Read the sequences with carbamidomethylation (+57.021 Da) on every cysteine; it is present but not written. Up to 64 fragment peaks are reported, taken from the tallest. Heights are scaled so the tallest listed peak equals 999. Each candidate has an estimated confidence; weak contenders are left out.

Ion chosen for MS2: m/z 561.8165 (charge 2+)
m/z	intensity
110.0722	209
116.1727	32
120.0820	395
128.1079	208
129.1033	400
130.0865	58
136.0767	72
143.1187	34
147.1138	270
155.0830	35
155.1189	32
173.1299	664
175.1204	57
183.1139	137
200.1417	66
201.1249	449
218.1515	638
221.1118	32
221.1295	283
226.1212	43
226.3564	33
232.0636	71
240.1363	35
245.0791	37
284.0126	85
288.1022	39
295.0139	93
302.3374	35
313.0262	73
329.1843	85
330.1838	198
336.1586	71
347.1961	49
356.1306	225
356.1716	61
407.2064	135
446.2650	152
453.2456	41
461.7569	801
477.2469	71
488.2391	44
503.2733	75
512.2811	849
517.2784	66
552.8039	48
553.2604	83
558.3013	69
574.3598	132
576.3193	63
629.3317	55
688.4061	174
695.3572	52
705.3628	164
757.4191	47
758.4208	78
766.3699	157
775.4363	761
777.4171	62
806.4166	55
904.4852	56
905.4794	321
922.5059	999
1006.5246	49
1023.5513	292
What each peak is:
120.0820 imm. F
129.1033 y1-H2O+
130.0865 y1-NH3+
147.1138 y1+
173.1299 a2+
183.1139 b2-H2O+
200.1417 y2-H2O+
201.1249 b2+
218.1515 y2+
329.1843 y3-H2O+
330.1838 b3-H2O+
336.1586 int(TFS)
347.1961 y3+
446.2650 y4+
453.2456 b8++
461.7569 y8++
477.2469 int(FSNK)
503.2733 y9-H2O++
512.2811 y9++
574.3598 y5+
688.4061 y6+
757.4191 y7-H2O+
758.4208 b7-H2O+
775.4363 y7+
905.4794 b8+
922.5059 y8+
1006.5246 y9-NH3+
1023.5513 y9+
Candidate: VTFSNKVEAK
Chance of being right: 99%
Could also be: none in contention
PTMs: none
Elemental formula: C50H83N13O16
Calculated mass: 1121.6081 Da
Mass error: +9.2 ppm
Cleavages seen: 9 of 9
Protein match: APOBEC1 complementation factor (A1CF, Q9NQ94)
Protein positions: 101-110
Species: Homo sapiens
Measured neutral mass: 1121.618 Da
Order taken from the database: none

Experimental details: Species of origin: Homo sapiens. Spectra were acquired by HCD fragmentation.